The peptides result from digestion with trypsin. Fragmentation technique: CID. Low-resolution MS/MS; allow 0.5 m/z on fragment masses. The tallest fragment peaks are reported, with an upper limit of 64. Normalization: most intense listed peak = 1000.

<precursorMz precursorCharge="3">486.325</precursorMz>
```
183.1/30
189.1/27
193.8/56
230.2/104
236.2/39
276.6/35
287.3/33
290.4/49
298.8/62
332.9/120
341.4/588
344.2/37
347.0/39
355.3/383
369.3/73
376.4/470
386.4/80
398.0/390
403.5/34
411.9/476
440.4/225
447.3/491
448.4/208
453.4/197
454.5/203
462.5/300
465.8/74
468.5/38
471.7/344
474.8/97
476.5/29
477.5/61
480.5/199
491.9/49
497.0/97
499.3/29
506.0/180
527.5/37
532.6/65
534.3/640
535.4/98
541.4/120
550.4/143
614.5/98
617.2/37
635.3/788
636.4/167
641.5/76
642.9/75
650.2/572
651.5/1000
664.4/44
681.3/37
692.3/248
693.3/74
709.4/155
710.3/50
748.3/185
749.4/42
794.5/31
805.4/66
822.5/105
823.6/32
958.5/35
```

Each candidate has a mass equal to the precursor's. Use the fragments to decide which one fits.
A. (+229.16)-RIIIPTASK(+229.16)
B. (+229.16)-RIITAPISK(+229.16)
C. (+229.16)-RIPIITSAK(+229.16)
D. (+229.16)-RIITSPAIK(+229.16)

C
Matched ions (b and y): 12 for A, 7 for B, 18 for C and 7 for D.

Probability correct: 0.99
Ions assigned: 376.4 y1, 447.3 y2, 534.3 y3, 635.3 y4, 748.3 y5, 958.5 y7, 386.4 b1, 193.8 b1++, 499.3 b2, 298.8 b3++, 709.4 b4, 355.3 b4++, 822.5 b5, 411.9 b5++, 462.5 b6++, 506.0 b7++, 541.4 b8++, 453.4 b6-H2O++, 497.0 b7-H2O++, 535.4 y3 isotope, 636.4 y4 isotope, 710.3 b4 isotope, 749.4 y5 isotope, 823.6 b5 isotope